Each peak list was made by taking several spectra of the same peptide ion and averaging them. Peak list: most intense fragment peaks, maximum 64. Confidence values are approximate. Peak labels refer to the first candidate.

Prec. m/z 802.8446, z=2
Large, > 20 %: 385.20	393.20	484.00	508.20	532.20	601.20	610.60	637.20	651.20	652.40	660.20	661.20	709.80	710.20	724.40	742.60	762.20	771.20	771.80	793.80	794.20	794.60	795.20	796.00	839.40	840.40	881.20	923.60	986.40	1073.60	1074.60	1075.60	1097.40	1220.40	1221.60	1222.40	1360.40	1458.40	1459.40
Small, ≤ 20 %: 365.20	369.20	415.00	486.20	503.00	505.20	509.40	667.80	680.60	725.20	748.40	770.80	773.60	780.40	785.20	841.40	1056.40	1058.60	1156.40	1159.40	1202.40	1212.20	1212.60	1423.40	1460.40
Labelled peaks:
mz,ion
393.20,y3
508.20,y4
637.20,y5
724.40,y6
839.40,y7
986.40,y8
1073.60,y9
1220.40,y10
610.60,y10++
660.20,y11++
709.80,y12++
385.20,b4
532.20,b5
881.20,b8
1097.40,b10
1212.60,b11
1458.40,b13
1056.40,y9-NH3
1202.40,y10-H2O
601.20,b6-H2O
748.40,b7-H2O
793.80,p-H2O++
509.40,y4 iso1
840.40,y7 iso1
1074.60,y9 iso1
1221.60,y10 iso1
1459.40,b13 iso1
Potential peptides:
  ADVVM[Oxidation]SM[Oxidation]DSEDFVK, near certain, 99%
Mods: oxidation on M5 and oxidation on M7; Calculated mass: 1603.6746 Da; Explained intensity: 53%; Order not fixed by the main ion series: A1-D2, F12-V13

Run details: The sample under study is from Danio rerio. Frag. method: CID. Low-resolution MS/MS; allow 0.5 m/z on fragment masses.